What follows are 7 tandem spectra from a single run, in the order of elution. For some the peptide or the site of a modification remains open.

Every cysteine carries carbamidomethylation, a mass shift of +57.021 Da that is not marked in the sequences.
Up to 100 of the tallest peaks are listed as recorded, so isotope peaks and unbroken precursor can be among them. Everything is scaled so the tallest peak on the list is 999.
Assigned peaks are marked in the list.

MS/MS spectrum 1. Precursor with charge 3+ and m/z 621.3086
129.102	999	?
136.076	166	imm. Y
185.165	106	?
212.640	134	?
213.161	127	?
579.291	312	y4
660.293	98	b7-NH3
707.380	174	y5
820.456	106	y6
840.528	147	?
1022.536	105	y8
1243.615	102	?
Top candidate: KSMATTGYSDLKEFQR [fairly confident]
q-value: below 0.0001
Residues the ladder does not order: K1-Y8, S9-D10, E13-R16

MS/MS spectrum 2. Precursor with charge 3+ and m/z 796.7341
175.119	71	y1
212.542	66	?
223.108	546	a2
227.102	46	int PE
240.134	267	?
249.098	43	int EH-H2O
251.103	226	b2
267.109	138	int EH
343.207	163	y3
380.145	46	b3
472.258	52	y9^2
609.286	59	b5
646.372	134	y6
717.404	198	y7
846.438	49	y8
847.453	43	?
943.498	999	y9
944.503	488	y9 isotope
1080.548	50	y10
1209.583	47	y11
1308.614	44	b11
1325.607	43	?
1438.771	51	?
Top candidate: SYEKTQTLLDEHPEAGFVPAR [confident]
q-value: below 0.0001
Residues the ladder does not order: S1-Y2, K4-T5, Q6-D10, G16-V18, P19-A20

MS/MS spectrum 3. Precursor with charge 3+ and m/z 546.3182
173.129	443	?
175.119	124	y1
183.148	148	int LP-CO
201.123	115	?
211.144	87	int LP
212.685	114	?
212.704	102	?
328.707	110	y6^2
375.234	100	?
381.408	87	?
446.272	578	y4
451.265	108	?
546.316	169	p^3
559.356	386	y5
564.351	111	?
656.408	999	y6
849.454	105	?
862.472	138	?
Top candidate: AGLELPLGTEPLTIGR [fairly confident]
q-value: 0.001
Residues the ladder does not order: A1-E10, T13-G15

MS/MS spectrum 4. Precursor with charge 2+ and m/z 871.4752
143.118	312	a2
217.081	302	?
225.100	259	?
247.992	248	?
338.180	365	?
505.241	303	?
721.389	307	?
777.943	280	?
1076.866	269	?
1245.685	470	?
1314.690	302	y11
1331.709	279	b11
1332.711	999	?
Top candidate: GLEKDRWFLVSHIAA [tentative]

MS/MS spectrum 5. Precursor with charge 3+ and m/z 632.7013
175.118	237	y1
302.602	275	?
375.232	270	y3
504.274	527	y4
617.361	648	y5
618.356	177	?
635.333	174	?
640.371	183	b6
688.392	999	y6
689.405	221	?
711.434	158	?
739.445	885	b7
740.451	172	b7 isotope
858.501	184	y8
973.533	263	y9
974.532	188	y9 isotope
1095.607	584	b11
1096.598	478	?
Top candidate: VIRDGVVLADGLAIESLR [confident]
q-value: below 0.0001
Residues the ladder does not order: V1-V6, L8-A9, S16-L17

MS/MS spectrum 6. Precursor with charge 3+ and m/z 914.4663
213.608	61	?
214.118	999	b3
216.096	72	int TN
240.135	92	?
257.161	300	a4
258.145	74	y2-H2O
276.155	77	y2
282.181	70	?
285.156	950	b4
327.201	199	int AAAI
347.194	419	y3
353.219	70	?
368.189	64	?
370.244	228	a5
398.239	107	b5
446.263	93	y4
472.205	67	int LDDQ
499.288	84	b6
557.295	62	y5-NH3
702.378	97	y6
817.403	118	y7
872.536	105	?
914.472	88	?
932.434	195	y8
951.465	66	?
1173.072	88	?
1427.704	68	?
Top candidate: AAAAITNLDLPERASAMLDDQQVAEK [fairly confident]
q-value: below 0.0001
Residues the ladder does not order: N7-L18, E25-K26

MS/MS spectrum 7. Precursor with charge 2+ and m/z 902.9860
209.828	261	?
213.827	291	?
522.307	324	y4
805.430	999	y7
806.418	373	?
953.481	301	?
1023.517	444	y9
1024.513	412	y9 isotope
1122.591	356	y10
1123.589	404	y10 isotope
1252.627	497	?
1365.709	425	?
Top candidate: ALNAALEVAFPADSIFR [fairly confident]
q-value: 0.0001
From protein: Glucose-6-phosphate dehydrogenase (zwf, A0ACD4BAP3)
Residues the ladder does not order: A1-E7, A9-F10, P11-D13, S14-R17

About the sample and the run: The sample derives from Microbacterium sp. Experimental condition: strain: Viu2A. Digested with trypsin. Measurements were performed with Q Exactive HF as the instrument.